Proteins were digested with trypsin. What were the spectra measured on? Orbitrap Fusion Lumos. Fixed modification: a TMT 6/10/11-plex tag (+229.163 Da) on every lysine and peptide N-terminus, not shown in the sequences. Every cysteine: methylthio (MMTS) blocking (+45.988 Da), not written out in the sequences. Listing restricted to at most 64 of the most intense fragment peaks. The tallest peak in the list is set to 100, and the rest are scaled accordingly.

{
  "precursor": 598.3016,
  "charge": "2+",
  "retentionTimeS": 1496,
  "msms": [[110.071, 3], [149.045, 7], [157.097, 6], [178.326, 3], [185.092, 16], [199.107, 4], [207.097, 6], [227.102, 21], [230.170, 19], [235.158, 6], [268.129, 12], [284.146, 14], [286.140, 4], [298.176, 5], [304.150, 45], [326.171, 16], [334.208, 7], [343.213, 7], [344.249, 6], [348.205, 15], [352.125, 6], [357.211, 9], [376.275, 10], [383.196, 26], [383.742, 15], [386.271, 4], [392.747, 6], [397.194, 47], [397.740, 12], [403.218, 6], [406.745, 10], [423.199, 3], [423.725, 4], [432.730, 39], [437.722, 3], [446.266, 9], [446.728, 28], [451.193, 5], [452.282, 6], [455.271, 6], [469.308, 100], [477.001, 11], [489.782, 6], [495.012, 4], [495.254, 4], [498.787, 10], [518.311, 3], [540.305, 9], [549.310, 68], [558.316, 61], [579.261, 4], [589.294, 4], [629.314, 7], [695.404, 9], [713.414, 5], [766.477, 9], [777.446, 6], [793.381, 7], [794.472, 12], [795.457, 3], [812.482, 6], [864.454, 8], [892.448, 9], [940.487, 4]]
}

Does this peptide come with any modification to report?
Yes, the peptide is modified: phosphorylation on T2.

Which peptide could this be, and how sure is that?
RT[+79.9663]PEVPST, 99%

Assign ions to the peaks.
157.097 -> internal PS-CO, 185.092 -> internal PS, 199.107 -> internal PE-CO, 207.097 -> y2, 227.102 -> internal PE, 230.170 -> cleaved tag, 286.140 -> y3-H2O, 304.150 -> y3, 326.171 -> internal PEV, 348.205 -> b4-H3PO4++, 386.271 -> b1, 397.194 -> b4++, 397.740 -> b5-H3PO4++, 403.218 -> y4, 437.722 -> b5-H2O++, 446.266 -> b6-H3PO4++, 446.728 -> b5++, 469.308 -> b2-H3PO4, 489.782 -> b7-H3PO4++, 495.254 -> b6++, 549.310 -> precursor-H3PO4++, 589.294 -> precursor-H2O++, 629.314 -> y6, 695.404 -> b4-H3PO4, 793.381 -> b4, 794.472 -> b5-H3PO4, 864.454 -> a5, 892.448 -> b5

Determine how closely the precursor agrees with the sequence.
Calculation gives m/z 598.2997, hence an error of +3.2 ppm.

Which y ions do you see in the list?
y2, y3, y4 and y6.

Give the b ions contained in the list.
b1, b4, b5 and b6.